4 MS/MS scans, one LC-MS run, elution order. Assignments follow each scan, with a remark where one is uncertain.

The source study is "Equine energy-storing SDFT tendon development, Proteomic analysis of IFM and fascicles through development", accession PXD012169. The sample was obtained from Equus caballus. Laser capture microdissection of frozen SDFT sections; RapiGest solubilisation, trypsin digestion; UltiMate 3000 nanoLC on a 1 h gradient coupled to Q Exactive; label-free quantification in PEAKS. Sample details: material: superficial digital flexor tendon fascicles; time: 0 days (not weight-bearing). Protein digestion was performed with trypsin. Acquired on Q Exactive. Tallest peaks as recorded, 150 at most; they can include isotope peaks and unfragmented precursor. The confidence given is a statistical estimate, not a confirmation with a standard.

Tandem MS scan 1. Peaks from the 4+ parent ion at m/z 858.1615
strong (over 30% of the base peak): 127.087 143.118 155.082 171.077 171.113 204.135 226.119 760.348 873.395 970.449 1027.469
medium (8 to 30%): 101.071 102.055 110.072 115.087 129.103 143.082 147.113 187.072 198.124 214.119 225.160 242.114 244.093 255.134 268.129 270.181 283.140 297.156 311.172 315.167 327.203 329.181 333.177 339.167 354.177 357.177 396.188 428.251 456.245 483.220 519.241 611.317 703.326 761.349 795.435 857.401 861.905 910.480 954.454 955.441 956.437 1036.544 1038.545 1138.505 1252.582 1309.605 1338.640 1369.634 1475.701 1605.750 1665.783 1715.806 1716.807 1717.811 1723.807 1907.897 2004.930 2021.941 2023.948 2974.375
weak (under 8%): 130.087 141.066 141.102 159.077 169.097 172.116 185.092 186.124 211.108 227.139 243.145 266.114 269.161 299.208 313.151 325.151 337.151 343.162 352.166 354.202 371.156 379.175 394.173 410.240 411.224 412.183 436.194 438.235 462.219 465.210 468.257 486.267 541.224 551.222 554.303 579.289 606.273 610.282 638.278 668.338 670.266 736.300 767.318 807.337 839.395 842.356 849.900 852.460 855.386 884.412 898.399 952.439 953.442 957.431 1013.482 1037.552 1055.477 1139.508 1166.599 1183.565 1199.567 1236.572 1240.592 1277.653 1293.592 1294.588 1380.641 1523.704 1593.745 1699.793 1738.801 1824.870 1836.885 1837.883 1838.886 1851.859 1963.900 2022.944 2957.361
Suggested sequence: no reliable match

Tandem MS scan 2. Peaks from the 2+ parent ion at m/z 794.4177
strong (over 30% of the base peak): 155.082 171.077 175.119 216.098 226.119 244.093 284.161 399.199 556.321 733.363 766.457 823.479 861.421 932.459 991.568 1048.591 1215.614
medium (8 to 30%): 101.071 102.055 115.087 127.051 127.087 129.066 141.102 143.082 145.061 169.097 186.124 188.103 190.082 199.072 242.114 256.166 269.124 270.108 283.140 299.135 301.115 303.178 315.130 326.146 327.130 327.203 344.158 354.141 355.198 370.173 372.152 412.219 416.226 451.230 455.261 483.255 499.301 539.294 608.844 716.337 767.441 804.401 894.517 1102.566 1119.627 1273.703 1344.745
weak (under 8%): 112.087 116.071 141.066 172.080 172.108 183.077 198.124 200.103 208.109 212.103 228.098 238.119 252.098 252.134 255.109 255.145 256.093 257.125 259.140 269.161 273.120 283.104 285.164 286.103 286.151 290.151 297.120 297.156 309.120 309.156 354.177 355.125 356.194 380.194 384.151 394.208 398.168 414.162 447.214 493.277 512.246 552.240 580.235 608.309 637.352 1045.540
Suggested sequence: [Carbamidomethyl]-GEAGPAGPAGPIGPVGAR
Certainty: 40%
Lower-ranked matches: GE[Carbamidomethyl]AGPAGPAGPIGPVGAR 5%
The peaks do not settle the modification site.
Peak assignments, taking the likeliest candidate:
102.055 E immonium
112.087 R-NH3 immonium
175.119 y1
216.098 a2
226.119 AGP internal
244.093 b2
283.140 GPAG internal
286.151 y3-NH3
297.120 b3-H2O
297.156 AGPA internal
303.178 y3
315.130 b3
344.158 a4
354.141 b4-H2O
372.152 b4
394.208 PAGPA internal
451.230 PAGPAG internal
493.277 PAGPIG internal
499.301 y5
539.294 y6-NH3
556.321 y6
608.844 y14²⁺
637.352 y15²⁺
766.457 y8
823.479 y9
894.517 y10
991.568 y11
1048.591 y12
1119.627 y13
1273.703 y15
1344.745 y16

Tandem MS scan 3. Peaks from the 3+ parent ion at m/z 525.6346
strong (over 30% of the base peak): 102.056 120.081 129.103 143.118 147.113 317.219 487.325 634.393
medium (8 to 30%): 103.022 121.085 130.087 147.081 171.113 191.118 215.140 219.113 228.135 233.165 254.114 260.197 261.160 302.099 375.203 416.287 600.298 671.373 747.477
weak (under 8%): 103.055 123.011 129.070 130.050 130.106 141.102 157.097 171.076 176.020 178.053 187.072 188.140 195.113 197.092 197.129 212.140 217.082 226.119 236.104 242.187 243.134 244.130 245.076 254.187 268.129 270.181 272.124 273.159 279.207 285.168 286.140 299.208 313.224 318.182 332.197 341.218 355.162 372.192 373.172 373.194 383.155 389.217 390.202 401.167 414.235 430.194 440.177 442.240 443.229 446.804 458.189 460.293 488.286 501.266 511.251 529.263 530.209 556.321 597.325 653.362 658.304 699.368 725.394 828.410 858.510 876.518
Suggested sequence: [Carbamidomethyl]-LKDEGVELFAVGIK
Certainty: 85%
Peak assignments:
102.056 E immonium
120.081 F immonium
121.085 F immonium iso1
129.103 y1-H2O
130.087 y1-NH3
130.106 y1-H2O iso1
141.102 b2-H2O²⁺
143.118 a1
147.113 y1
157.097 GV internal
171.113 b1
187.072 EG internal
191.118 FA-CO internal
215.140 EL-CO internal
217.082 DE-CO internal
219.113 FA internal
228.135 AVG internal
233.165 LF-CO internal
242.187 y2-H2O
243.134 EL internal
244.130 KD internal
245.076 DE internal
260.197 y2
261.160 LF internal
268.129 EGV-H2O internal
270.181 VGI internal
286.140 EGV internal
299.208 b2
302.099 DEG internal
317.219 y3
318.182 FAV internal
332.197 LFA internal
341.218 AVGI internal
355.162 KDE-H2O internal
372.192 ELF-H2O internal
373.172 KDE internal
373.194 ELF-H2O internal iso1
375.203 FAVG internal
390.202 ELF internal
401.167 DEGV internal
414.235 b3
416.287 y4
430.194 KDEG internal
487.325 y5
600.298 b5
634.393 y6
671.373 a6
699.368 b6
747.477 y7
828.410 b7
858.510 y8-H2O
876.518 y8

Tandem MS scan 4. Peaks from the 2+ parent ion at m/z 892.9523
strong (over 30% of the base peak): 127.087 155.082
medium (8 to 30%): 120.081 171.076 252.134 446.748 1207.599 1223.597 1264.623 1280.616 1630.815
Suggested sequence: no reliable match